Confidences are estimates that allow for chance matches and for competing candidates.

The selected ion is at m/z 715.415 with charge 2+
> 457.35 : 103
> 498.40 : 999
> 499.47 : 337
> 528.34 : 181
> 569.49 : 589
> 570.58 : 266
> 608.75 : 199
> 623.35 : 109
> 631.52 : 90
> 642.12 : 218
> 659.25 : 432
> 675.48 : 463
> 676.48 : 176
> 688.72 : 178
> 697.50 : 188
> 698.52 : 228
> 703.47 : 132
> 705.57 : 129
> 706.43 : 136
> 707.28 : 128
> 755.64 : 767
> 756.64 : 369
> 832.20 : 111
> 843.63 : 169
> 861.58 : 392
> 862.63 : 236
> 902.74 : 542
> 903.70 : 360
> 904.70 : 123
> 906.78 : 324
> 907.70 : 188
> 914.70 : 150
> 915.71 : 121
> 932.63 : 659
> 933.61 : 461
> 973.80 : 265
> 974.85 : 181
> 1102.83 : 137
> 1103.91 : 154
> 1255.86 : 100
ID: TLLEAFWAPIIR
ID confidence: 99%
Formula: C70H108N16O16
Theoretical neutral mass: 1428.8129 Da
Order not shown by the fragments: T1-L2, P9-I11
Interpreted peaks:
b4 457.35
y4 498.40
y4 iso1 499.47
b5 528.34
y5 569.49
y5 iso1 570.58
y10++ 608.75
b6 675.48
b6 iso1 676.48
prec-H2O++ 706.43
y6 755.64
y6 iso1 756.64
b7-H2O 843.63
b7 861.58
b7 iso1 862.63
y7 902.74
y7 iso1 903.70
b8-H2O 914.70
b8 932.63
b8 iso1 933.61
y8 973.80
y8 iso1 974.85
y9 1102.83
b11 1255.86

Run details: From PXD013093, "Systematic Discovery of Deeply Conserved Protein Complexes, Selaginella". This sample is of Selaginella moellendorffii origin. Sample conditions: run type: fraction series; material: green tissue; extract: native protein extract, size exclusion chromatography; fraction: SEC fraction 06. Proteolysis: trypsin. Mass spectrometer used: Orbitrap Fusion Lumos. Fragment tolerance: 0.5 m/z.